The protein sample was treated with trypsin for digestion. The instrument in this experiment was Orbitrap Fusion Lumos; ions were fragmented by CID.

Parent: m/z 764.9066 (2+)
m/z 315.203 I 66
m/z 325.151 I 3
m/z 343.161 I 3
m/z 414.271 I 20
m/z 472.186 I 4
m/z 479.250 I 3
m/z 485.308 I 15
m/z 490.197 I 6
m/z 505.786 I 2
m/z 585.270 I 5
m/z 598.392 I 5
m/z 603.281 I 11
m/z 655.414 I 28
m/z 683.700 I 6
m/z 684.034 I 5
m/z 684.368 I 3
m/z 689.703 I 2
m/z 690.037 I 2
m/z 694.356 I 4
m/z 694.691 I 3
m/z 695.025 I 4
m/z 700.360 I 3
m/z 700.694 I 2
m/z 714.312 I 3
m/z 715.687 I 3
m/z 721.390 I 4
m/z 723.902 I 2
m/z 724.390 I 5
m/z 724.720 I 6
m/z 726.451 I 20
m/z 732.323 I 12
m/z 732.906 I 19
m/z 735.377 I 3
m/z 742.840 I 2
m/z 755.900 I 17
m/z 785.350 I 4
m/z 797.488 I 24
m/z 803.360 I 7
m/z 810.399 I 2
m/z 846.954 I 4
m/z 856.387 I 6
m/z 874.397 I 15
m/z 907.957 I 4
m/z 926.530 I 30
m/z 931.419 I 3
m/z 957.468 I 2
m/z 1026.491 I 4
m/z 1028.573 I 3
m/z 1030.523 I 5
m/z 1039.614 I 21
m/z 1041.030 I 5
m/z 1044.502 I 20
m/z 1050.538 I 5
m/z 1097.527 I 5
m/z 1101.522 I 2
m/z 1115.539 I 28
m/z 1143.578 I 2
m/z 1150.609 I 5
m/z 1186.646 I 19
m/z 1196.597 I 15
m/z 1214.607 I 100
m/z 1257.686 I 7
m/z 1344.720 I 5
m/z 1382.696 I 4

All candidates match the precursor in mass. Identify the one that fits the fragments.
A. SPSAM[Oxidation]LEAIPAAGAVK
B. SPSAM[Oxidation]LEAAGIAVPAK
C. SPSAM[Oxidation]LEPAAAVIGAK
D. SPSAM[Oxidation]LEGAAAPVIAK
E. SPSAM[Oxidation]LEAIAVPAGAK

The answer is SPSAM[Oxidation]LEAAGIAVPAK, option B.

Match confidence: almost certain, 99%
Ion assignments: y3 (315.203); b4-H2O (325.151); b4 (343.161); y4 (414.271); b5-H2O (472.186); y5 (485.308); b5 (490.197); b6-H2O (585.270); y6 (598.392); b6 (603.281); y7 (655.414); b7-H2O (714.312); y15++ (721.390); y8 (726.451); b7 (732.323); precursor-CH4SO++ (732.906); precursor-H2O++ (755.900); b8-H2O (785.350); y9 (797.488); b8 (803.360); b9-CH4SO (810.399); b9-H2O (856.387); b9 (874.397); y10 (926.530); b10 (931.419); b11-H2O (1026.491); y11 (1039.614); b11 (1044.502); b12-H2O (1097.527); b12 (1115.539); b13-CH4SO (1150.609); y12 (1186.646); b13-H2O (1196.597); b13 (1214.607); y13 (1257.686); y14 (1344.720); b15 (1382.696)